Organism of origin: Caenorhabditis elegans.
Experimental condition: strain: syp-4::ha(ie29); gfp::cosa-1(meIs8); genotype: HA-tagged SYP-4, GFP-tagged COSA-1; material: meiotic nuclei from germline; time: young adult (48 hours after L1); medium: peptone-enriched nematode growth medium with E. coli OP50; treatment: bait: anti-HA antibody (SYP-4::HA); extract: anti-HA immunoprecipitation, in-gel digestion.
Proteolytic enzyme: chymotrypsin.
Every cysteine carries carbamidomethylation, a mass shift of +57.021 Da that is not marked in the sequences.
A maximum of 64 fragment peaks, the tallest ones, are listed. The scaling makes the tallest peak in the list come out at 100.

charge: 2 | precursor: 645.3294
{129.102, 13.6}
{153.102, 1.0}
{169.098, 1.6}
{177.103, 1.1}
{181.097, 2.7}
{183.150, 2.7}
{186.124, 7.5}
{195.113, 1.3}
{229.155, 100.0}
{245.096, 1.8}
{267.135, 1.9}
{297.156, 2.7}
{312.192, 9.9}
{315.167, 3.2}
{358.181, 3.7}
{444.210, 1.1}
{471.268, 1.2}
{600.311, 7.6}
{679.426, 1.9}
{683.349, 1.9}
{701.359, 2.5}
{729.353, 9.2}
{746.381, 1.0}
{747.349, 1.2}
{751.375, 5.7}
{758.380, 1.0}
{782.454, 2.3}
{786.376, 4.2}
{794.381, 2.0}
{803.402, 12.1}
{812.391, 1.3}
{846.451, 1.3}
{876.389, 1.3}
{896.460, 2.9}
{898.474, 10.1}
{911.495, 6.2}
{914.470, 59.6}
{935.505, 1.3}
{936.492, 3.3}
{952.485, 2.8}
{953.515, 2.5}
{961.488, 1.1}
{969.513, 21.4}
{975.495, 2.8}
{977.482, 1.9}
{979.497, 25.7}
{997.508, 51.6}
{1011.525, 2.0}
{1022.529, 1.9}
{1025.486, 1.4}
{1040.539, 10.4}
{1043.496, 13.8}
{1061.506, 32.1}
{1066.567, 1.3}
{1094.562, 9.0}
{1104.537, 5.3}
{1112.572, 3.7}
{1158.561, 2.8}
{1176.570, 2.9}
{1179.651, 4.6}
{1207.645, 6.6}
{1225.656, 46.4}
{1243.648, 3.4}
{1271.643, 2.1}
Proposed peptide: GKEEREGKM(ox)PL
ID confidence: very high, 99%
Lower-ranked matches: nothing close
Mods: oxidation on M9
Theoretical neutral mass: 1288.6445 Da
Cleavages seen: 9 of 10
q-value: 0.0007
Observed mass: 1288.644 Da
Residues whose order the peaks leave open: G1-K2
Marked peaks: 229.16 [y2]; 846.45 [y7]; 975.50 [y8]; 1104.54 [y9]; 186.12 [b2]; 315.17 [b3]; 444.21 [b4]; 600.31 [b5]; 729.35 [b6]; 786.38 [b7]; 914.47 [b8]; 1061.51 [b9]; 1158.56 [b10]; 312.19 [y3-CH4SO]; 358.18 [y3-H2O]; 782.45 [y7-CH4SO]; 911.50 [y8-CH4SO]; 1040.54 [y9-CH4SO]; 169.10 [b2-NH3]; 297.16 [b3-H2O]; 896.46 [b8-H2O]; 997.51 [b9-CH4SO]; 1043.50 [b9-H2O]; 1094.56 [b10-CH4SO]; 701.36 [a6]; 758.38 [a7]; 245.10 [internal M(ox)P]; 471.27 [internal REGK]